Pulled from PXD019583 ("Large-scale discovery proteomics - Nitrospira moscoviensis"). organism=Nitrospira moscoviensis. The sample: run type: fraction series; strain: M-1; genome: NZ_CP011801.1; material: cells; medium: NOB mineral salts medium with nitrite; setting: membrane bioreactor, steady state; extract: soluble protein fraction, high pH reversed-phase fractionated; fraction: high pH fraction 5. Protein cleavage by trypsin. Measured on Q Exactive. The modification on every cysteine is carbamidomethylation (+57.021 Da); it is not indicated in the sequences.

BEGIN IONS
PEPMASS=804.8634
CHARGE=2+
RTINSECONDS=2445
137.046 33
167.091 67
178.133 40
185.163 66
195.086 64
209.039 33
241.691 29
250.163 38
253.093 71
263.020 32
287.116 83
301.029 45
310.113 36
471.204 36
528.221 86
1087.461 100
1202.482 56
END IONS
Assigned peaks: 167.091: internal GH-CO, 185.163: a2, 195.086: internal GH, 253.093: internal HD, 287.116: y2, 310.113: internal GHD, 471.204: y4, 528.221: y5, 1087.461: y12, 1202.482: y13
Call: LVGHDGMGGSGLGPSHM [90%]
Formula: C66H105N21O22S2
Precursor mass error: -3.9 ppm
Species: Nitrospira moscoviensis
Observed mass: 1607.712 Da
Order not shown by the fragments: L1-H4, G6-L12, P14-S15, H16-M17